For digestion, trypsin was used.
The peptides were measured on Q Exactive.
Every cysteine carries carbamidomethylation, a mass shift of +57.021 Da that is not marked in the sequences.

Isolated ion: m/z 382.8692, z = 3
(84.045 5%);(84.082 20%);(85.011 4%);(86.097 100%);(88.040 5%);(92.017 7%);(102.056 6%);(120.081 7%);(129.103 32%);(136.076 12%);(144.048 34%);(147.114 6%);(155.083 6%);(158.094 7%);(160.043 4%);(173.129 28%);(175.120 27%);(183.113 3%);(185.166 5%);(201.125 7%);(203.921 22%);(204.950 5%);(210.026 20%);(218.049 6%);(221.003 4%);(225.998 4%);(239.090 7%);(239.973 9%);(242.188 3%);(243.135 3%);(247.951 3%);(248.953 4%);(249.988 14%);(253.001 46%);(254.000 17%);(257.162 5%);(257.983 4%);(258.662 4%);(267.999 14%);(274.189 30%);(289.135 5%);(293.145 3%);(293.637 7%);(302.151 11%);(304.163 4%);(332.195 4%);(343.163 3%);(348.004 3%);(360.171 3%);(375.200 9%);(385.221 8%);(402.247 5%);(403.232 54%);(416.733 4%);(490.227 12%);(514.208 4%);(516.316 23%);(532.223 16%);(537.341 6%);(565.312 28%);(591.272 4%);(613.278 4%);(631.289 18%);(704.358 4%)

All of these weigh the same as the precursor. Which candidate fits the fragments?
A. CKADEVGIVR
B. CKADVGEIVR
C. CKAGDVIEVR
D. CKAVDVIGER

C, i.e. CKAGDVIEVR. Matched b and y ion counts: 4 for A, 7 for B, 9 for C and 4 for D.

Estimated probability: 0.99
Peaks accounted for:
86.097 → imm. L/I
403.232 → y3
274.189 → y2
175.120 → y1
516.316 → y4
84.082 → imm. K-NH3
631.289 → b6
532.223 → b5
385.221 → y3-H2O
158.094 → y1-NH3
102.056 → imm. E
88.040 → imm. D
84.045 → imm. E-H2O
289.135 → b2
257.162 → y2-NH3
514.208 → b5-H2O
613.278 → b6-H2O
258.662 → y4^2+
360.171 → b3
343.163 → int AGDV